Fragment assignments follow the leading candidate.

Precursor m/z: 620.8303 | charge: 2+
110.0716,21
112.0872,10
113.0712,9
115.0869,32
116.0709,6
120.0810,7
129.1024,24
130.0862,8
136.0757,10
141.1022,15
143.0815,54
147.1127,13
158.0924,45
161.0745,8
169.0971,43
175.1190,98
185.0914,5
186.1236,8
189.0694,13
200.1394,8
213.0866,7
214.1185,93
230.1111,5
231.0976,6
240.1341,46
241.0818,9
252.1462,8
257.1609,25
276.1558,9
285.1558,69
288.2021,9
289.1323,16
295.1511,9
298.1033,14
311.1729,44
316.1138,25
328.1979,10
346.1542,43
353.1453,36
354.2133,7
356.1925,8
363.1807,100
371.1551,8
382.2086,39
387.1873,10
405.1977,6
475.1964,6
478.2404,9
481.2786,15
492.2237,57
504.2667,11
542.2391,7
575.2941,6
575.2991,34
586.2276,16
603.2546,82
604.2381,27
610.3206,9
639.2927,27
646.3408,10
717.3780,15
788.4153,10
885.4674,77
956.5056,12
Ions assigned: y1+ +K (147.1127), y2+ +E (276.1558), y3+ +E (405.1977), y4+ +V (504.2667), y5+ +A (575.2991), y6+ +A (646.3408), y7+ +A (717.3780), y8+ +A (788.4153), y9+ +P (885.4674), y10+ +A (956.5056), b2+ +AA (143.0815), b3+ +A (214.1185), b4+ +A (285.1558), b5+ +A (356.1925), y1-H2O+ (129.1024), y1-NH3+ (130.0862), y3-H2O+ (387.1873), a2+ (115.0869), a3+ (186.1236), a4+ (257.1609), a5+ (328.1979), internal AAP (240.1341), internal AAAP (311.1729), internal PAAAA (382.2086), internal PAAAAV (481.2786)
Suggested sequence: AAAAAPAAAAVEEK (confidence 0.99)
PTMs: none
Formula: C53H89N15O19
Error: +0.1 ppm
Explained intensity: 45%
Backbone bonds with an ion: 12 of 13
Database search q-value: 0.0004
Protein: 60S acidic ribosomal protein P0 (LOC118262435, Q8WQJ2)
Residues: 283-296
Taxon: Spodoptera frugiperda

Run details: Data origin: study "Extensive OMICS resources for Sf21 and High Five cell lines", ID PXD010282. The study covers Spodoptera frugiperda and Trichoplusia ni. Recorded for this sample: strain: Sf21; material: cells; extract: tryptic peptides, high pH reversed-phase prefractionated; method: MaxQuant Andromeda peak list, HCD FTMS. Protease used: trypsin. Processing: isotope clusters collapsed and converted to charge 1; other peaks left as measured.